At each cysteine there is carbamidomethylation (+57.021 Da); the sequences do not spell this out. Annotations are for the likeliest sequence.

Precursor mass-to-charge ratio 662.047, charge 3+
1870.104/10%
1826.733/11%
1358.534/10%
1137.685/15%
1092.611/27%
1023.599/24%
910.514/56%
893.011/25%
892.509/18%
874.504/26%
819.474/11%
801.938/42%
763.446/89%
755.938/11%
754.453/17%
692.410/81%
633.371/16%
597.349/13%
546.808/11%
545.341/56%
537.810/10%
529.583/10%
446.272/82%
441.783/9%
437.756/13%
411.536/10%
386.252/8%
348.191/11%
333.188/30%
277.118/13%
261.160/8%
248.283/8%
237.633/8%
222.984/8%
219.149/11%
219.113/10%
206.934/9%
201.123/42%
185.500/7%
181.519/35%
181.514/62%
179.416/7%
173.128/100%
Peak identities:
- 333.188: y3 +ASR
- 446.272: y4 +L
- 545.341: y5 +V
- 692.410: y6 +F
- 763.446: y7 +A
- 910.514: y8 +F
- 1023.599: y9 +L
- 754.453: y13++
- 892.509: y15++ +FE
- 201.123: b2 +SL
- 348.191: b3 +F
- 537.810: b9++
- 173.128: a2
- 219.113: internal FA
- 261.160: internal LF
- 277.118: internal FE
- 893.011: y15++ isotope
Candidate peptides:
* SLFEKDKLLFAFVLASR | 99%
Modifications: none
Molecular formula: C95H150N22O24
Share of listed intensity explained: 62%
Backbone bonds with an ion: 10 of 16
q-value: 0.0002
Source protein: AAA+ ATPase domain-containing protein (CHLRE_02g107050v5, A0A2K3E2P7)
Position in protein: 3402-3418
Observed mass: 1983.119 Da
Residues whose order the peaks leave open: S1-L2, K5-L8, A15-R17

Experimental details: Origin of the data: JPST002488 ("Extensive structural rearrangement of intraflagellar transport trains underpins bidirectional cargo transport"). The sample material stems from Chlamydomonas reinhardtii. The protease used was trypsin. Spectra were acquired on Orbitrap Eclipse.